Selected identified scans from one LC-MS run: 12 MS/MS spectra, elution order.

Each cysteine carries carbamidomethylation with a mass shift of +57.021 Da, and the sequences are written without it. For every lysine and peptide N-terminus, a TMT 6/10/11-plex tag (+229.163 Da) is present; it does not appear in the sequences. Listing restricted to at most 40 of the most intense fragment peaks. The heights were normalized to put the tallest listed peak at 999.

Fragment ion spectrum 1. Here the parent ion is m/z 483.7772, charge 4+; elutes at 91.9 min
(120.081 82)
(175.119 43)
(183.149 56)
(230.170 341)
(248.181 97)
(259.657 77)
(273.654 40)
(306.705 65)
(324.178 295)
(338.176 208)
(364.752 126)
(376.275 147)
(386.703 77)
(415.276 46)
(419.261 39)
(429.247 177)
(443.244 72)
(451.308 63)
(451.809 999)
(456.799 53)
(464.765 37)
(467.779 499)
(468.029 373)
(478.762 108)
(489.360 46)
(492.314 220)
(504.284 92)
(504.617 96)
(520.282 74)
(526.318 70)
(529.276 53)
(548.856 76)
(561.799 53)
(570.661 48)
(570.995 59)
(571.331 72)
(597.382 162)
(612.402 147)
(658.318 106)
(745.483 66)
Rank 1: RCEPIAM[Oxidation]TVPRK
Estimated probability: 99%
Modified residues: oxidation on M7; Explained intensity: 43%; Cleavages seen: 8 of 11; Order not fixed by the main ion series: R1-C2, V9-R11
Peak assignments:
467.779  p-64(4+)
468.029  p-64(4+) isotope
230.170  tag ion
338.176  b3(2+)
612.402  y3-17
376.275  y1
364.752  y4(2+)
478.762  b6(2+)
658.318  b3-17
386.703  b4(2+)
443.244  b5(2+)
306.705  y3-17(2+)
529.276  b2-17
415.276  y5(2+)
273.654  b2(2+)

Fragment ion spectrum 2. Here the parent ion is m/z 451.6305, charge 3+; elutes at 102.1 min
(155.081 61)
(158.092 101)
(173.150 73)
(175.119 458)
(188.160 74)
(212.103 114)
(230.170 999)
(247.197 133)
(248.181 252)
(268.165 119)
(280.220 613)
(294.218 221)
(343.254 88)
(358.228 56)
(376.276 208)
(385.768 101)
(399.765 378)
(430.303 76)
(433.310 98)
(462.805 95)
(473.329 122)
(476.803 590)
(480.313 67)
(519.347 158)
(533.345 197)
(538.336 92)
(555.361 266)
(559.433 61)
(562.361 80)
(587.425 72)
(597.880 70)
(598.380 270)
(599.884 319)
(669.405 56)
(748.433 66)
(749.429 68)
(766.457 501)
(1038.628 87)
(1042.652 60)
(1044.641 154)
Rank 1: KPNPGLIR
Estimated probability: 99%
Modified residues: only the fixed ones; Explained intensity: 54%; Cleavages seen: 6 of 7; Order not fixed by the main ion series: P4-G5
Peak assignments:
230.170  tag ion
476.803  b5(2+)
766.457  y7
175.119  y1
399.765  b3(2+)
555.361  y5
294.218  b1(2+)
533.345  b6(2+)
268.165  internal-PGL
158.092  y1-17
538.336  y5-17
587.425  b1
749.429  y7-17
559.433  a1
669.405  y6

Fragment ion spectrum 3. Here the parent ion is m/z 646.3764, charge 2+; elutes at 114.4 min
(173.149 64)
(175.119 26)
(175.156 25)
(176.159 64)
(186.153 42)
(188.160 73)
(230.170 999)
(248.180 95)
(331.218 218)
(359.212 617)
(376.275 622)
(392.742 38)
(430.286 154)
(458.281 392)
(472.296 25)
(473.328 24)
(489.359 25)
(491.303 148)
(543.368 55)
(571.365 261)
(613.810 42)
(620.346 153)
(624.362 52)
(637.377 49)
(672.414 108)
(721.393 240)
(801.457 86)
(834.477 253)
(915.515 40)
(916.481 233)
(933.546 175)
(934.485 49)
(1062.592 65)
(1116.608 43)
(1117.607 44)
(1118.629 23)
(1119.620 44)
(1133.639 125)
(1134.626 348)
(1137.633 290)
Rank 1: EVLTEDK
Estimated probability: 99%
Modified residues: only the fixed ones; Explained intensity: 74%; Cleavages seen: 6 of 6; Order not fixed by the main ion series: none
Peak assignments:
230.170  tag ion
376.275  y1
359.212  b1
458.281  b2
571.365  b3
834.477  y5
721.393  y4
916.481  b6
331.218  a1
933.546  y6
430.286  a2
620.346  y3
491.303  y2
672.414  b4
801.457  b5
543.368  a3
637.377  p-18(2+)

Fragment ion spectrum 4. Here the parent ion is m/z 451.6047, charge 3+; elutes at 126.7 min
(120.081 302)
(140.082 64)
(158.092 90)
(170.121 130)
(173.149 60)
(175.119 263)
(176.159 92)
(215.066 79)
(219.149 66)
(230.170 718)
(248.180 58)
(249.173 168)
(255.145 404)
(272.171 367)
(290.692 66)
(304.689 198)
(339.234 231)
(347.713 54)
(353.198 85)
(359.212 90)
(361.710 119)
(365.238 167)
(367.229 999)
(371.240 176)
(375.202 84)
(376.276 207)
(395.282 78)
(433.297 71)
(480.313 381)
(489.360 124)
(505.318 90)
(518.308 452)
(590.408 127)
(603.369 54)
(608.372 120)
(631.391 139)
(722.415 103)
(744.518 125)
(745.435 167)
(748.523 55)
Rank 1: HLQNLFVPR
Estimated probability: 99%
Modified residues: only the fixed ones; Explained intensity: 73%; Cleavages seen: 8 of 8; Order not fixed by the main ion series: none
Peak assignments:
367.229  b1
230.170  tag ion
518.308  y4
255.145  y2-17
480.313  b2
272.171  y2
120.081  imm. F
175.119  y1
339.234  a1
304.689  b3(2+)
371.240  y3
745.435  y6
631.391  y5
608.372  b3
361.710  b4(2+)
722.415  b4
158.092  y1-17
353.198  b4-17(2+)
375.202  internal-NLF

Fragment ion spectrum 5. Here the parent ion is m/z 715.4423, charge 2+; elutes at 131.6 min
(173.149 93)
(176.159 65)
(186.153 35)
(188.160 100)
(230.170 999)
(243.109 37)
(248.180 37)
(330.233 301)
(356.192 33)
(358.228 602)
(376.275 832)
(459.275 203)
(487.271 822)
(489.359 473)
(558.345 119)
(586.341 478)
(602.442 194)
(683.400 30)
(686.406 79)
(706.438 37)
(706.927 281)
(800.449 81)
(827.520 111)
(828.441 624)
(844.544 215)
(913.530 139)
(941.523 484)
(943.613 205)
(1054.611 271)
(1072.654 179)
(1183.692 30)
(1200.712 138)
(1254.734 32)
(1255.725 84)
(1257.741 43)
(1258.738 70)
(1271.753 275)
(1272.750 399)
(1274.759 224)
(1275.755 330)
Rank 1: QEVQNLIK
Estimated probability: 99%
Modified residues: only the fixed ones; Explained intensity: 79%; Cleavages seen: 6 of 7; Order not fixed by the main ion series: Q4-N5
Peak assignments:
230.170  tag ion
376.275  y1
487.271  b2
828.441  b5
358.228  b1
941.523  b6
586.341  b3
489.359  y2
330.233  a1
706.927  p-17(2+)
1054.611  b7
844.544  y5
943.613  y6
459.275  a2
602.442  y3
1072.654  y7
913.530  a6
558.345  a3
827.520  y5-17
800.449  a5
706.438  p-18(2+)
243.109  internal-QN
356.192  internal-QNL

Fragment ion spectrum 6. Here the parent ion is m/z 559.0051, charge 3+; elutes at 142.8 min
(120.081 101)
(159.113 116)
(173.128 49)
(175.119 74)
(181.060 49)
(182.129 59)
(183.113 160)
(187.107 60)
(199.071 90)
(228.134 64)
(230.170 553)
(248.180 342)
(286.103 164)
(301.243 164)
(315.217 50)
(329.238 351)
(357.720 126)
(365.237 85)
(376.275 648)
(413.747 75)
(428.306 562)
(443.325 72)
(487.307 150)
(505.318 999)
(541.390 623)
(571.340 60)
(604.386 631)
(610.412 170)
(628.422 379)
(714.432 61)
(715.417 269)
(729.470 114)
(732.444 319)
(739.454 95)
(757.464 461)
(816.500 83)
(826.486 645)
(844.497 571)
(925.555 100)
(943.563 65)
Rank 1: VVLSESVQVEK
Estimated probability: 99%
Modified residues: only the fixed ones; Explained intensity: 85%; Cleavages seen: 10 of 10; Order not fixed by the main ion series: none
Peak assignments:
505.318  y2
376.275  y1
826.486  b6-18
604.386  y3
541.390  b3
844.497  b6
428.306  b2
230.170  tag ion
757.464  b5
628.422  b4
329.238  b1
732.444  y4
715.417  y4-17
610.412  b4-18
301.243  a1
487.307  y2-18
357.720  y4-18(2+)
159.113  internal-SV-28
729.470  a5
925.555  b7-18
739.454  b5-18
816.500  a6
943.563  b7
228.134  internal-VQ
714.432  y4-18
187.107  internal-SV

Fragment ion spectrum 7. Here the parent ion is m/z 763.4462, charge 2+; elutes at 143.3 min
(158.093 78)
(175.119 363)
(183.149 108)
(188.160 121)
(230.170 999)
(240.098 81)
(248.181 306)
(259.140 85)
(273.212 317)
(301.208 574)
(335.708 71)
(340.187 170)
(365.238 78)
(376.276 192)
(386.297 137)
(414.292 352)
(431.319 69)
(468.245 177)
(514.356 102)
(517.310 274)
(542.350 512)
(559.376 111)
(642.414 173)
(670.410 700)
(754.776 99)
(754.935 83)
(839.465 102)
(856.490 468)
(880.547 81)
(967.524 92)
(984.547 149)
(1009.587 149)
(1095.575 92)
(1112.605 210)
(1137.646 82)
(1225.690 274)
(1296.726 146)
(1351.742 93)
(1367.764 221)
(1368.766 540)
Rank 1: ALQQPLEQLTR
Estimated probability: 99%
Modified residues: only the fixed ones; Explained intensity: 75%; Cleavages seen: 8 of 10; Order not fixed by the main ion series: P5-L6, L9-T10
Peak assignments:
230.170  tag ion
670.410  b4
301.208  b1
542.350  b3
856.490  y7
175.119  y1
414.292  b2
273.212  a1
517.310  y4
1225.690  y10
1112.605  y9
468.245  internal-QPLE
642.414  a4
340.187  internal-PLE
1009.587  b7
984.547  y8
386.297  a2
839.465  y7-17
514.356  a3
1095.575  y9-17
967.524  y8-17
259.140  y2-17
754.935  p-17(2+)
1137.646  b8
880.547  b6
158.093  y1-17

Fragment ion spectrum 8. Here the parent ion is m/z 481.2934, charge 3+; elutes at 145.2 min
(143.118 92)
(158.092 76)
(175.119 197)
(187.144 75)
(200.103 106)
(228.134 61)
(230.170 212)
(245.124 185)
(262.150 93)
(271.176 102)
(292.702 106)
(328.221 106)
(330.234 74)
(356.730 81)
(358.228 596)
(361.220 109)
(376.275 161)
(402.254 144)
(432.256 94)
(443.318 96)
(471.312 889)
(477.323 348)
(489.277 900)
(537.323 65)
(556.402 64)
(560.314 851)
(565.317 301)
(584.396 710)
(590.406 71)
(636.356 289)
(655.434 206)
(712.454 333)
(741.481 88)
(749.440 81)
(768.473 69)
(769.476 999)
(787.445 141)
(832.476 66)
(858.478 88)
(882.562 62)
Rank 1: QLLAGGIAGAVSR
Estimated probability: 99%
Modified residues: only the fixed ones; Explained intensity: 77%; Cleavages seen: 12 of 12; Order not fixed by the main ion series: none
Peak assignments:
769.476  b6
489.277  y5
471.312  b2
560.314  y6
584.396  b3
358.228  b1
712.454  b5
230.170  tag ion
655.434  b4
175.119  y1
245.124  y2-17
787.445  y9
361.220  y3
200.103  internal-AGA
443.318  a2
432.256  y4
262.150  y2
741.481  a6
858.478  y10
158.092  y1-17
330.234  a1
556.402  a3
882.562  b7
228.134  internal-GGI

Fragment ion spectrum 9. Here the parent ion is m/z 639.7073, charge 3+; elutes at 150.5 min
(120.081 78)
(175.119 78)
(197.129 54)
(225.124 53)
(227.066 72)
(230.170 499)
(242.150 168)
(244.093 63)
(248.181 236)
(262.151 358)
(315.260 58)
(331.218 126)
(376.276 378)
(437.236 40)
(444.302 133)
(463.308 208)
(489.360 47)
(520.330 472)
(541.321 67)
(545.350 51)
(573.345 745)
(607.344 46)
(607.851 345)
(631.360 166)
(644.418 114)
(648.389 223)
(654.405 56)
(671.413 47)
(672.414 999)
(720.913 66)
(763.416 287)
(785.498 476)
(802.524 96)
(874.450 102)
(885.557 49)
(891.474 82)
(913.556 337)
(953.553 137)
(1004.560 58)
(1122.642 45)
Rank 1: TIEVLQLQDQGSK
Estimated probability: 99%
Modified residues: only the fixed ones; Explained intensity: 76%; Cleavages seen: 12 of 12; Order not fixed by the main ion series: none
Peak assignments:
672.414  b4
573.345  b3
230.170  tag ion
785.498  b5
520.330  y3
376.276  y1
913.556  b6
763.416  y5
648.389  y4
463.308  y2
242.150  internal-LQ
631.360  y4-17
444.302  b2
331.218  b1
644.418  a4
874.450  y6-17
891.474  y6
244.093  internal-QD
1004.560  y7
654.405  b4-18
545.350  a3
885.557  a6
437.236  y6-18(2+)

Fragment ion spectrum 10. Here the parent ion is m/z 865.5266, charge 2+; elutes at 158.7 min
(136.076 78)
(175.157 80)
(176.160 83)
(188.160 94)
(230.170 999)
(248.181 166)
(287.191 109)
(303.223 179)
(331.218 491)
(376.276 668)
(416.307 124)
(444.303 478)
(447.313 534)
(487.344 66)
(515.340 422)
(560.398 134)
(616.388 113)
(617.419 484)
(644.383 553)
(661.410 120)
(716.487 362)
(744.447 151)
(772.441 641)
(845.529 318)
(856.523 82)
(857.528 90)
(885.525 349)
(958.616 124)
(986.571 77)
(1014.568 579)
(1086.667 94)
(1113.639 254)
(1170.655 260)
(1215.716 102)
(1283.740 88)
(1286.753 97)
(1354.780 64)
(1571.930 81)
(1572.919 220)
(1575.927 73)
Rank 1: TLAEQLEVGIAK
Estimated probability: 99%
Modified residues: only the fixed ones; Explained intensity: 89%; Cleavages seen: 11 of 11; Order not fixed by the main ion series: none
Peak assignments:
230.170  tag ion
376.276  y1
772.441  b5
1014.568  b7
644.383  b4
447.313  y2
331.218  b1
617.419  y4
444.303  b2
515.340  b3
716.487  y5
885.525  b6
845.529  y6
1170.655  b9
1113.639  b8
303.223  a1
744.447  a5
560.398  y3
416.307  a2
958.616  y7
616.388  a4
1215.716  y9
1286.753  y10
1086.667  y8
857.528  a6
1283.740  b10
856.523  p-18(2+)
986.571  a7
487.344  a3
1354.780  b11

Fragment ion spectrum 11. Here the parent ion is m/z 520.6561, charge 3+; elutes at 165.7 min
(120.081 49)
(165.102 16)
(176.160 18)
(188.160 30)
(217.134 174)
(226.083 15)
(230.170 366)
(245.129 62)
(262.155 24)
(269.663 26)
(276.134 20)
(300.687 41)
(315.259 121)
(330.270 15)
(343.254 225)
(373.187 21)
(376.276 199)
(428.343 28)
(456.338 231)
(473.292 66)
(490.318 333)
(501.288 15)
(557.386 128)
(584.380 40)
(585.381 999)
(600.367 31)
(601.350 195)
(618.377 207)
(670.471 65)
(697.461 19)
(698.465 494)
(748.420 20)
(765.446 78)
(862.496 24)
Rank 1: IIELPFQNK
Estimated probability: 99%
Modified residues: only the fixed ones; Explained intensity: 94%; Cleavages seen: 8 of 8; Order not fixed by the main ion series: none
Peak assignments:
585.381  b3
698.465  b4
230.170  tag ion
490.318  y2
456.338  b2
343.254  b1
618.377  y3
376.276  y1
601.350  y3-17
217.134  internal-PF-28
557.386  a3
315.259  a1
765.446  y4
473.292  y2-17
670.471  a4
245.129  internal-PF
120.081  imm. F
600.367  y3-18
428.343  a2
862.496  y5
373.187  internal-PFQ
748.420  y4-17
276.134  internal-FQ

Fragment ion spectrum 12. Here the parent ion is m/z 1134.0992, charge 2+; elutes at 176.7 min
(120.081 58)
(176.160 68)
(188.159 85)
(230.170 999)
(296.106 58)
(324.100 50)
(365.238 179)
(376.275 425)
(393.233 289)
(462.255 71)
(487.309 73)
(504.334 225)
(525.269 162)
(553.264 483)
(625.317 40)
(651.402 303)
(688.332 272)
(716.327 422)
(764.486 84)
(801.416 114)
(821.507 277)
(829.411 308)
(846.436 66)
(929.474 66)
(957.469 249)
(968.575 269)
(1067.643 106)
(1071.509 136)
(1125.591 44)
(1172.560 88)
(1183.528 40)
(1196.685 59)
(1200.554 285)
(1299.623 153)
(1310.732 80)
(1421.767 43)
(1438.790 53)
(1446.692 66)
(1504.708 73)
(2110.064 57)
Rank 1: YCYLQNEVFGLFQK
Estimated probability: 99%
Modified residues: only the fixed ones; Explained intensity: 93%; Cleavages seen: 13 of 13; Order not fixed by the main ion series: none
Peak assignments:
230.170  tag ion
553.264  b2
376.275  y1
716.327  b3
829.411  b4
651.402  y3
393.233  b1
1200.554  b7
821.507  y5
688.332  a3
968.575  y6
957.469  b5
504.334  y2
365.238  a1
525.269  a2
1299.623  b8
1071.509  b6
801.416  a4
1067.643  y7
1172.560  a7
764.486  y4
1310.732  y9
487.309  y2-17
1446.692  b9
929.474  y13-17(2+)
1196.685  y8
296.106  internal-CY-28
120.081  imm. F
1438.790  y10
324.100  internal-CY
1125.591  p-17(2+)
1421.767  y10-17
1183.528  b7-17

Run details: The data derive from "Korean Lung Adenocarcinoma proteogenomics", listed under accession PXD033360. Origin (species): Homo sapiens. Proteins were proteolysed with trypsin. Acquired on Q Exactive with HCD.